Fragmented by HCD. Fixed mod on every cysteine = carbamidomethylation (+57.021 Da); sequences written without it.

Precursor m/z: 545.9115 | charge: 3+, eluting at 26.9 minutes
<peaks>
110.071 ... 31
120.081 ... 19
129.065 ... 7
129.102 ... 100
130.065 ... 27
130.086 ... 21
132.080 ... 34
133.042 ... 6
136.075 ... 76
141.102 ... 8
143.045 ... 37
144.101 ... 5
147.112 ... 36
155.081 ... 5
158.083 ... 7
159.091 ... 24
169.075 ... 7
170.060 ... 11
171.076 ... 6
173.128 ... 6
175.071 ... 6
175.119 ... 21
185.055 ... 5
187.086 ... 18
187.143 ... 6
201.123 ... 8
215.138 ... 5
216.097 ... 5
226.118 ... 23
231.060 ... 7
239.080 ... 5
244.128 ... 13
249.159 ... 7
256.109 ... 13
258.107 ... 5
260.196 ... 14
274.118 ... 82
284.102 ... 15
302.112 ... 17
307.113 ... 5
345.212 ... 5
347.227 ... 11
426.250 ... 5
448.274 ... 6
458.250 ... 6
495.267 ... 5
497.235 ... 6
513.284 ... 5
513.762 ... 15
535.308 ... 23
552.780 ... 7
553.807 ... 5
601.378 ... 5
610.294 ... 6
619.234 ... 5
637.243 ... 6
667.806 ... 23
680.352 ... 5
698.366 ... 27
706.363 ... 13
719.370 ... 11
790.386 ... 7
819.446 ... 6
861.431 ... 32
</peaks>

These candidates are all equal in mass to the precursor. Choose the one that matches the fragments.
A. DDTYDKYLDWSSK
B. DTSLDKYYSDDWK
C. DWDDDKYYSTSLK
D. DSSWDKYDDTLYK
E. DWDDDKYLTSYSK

Select C (DWDDDKYYSTSLK). b and y ions matched in the spectrum: 3 for A, 1 for B, 12 for C, 1 for D and 8 for E.

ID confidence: 99%
Peak annotations: 147.11 (y1), 260.20 (y2), 347.23 (y3), 448.27 (y4), 535.31 (y5), 698.37 (y6), 861.43 (y7), 495.27 (y8²⁺), 552.78 (y9²⁺), 610.29 (y10²⁺), 667.81 (y11²⁺), 302.11 (b2), 129.10 (y1-H2O), 130.09 (y1-NH3), 284.10 (b2-H2O), 274.12 (a2), 173.13 (internal SL-CO), 201.12 (internal SL), 231.06 (internal DD), 244.13 (internal DK), 136.08 (immonium Y), 159.09 (immonium W)